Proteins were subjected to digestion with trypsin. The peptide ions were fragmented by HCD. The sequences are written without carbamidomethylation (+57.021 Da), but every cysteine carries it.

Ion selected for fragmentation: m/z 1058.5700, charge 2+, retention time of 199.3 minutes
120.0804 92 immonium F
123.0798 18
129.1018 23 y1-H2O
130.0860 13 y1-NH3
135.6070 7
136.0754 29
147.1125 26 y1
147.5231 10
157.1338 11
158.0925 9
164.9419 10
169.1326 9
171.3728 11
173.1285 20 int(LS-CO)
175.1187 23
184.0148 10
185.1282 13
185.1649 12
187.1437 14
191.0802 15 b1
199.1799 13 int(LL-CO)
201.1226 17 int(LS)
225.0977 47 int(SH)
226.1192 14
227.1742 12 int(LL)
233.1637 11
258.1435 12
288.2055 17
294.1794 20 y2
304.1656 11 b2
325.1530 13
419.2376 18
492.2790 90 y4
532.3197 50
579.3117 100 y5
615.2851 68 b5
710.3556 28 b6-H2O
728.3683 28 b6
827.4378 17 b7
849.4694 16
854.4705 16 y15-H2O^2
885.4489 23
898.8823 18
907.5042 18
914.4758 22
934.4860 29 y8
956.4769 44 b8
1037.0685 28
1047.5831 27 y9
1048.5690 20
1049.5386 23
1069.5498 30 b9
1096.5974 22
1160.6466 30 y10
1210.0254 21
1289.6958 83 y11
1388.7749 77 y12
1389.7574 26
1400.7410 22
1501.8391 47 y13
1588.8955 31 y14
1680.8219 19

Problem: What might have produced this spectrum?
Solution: [Carbamyl]-FLSHSLVELLNQISPTFK (confidence 99%)

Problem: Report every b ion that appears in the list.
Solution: b1, b2, b5, b6, b7, b8 and b9.

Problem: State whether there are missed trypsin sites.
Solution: No, none.

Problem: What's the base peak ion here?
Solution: The ion y5 accounts for m/z 579.3117: the last 5 residues (SPTFK), charge 1+.

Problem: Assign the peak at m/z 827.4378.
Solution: m/z 827.4378: b7, the first 7 residues (FLSHSLV), charge 1+.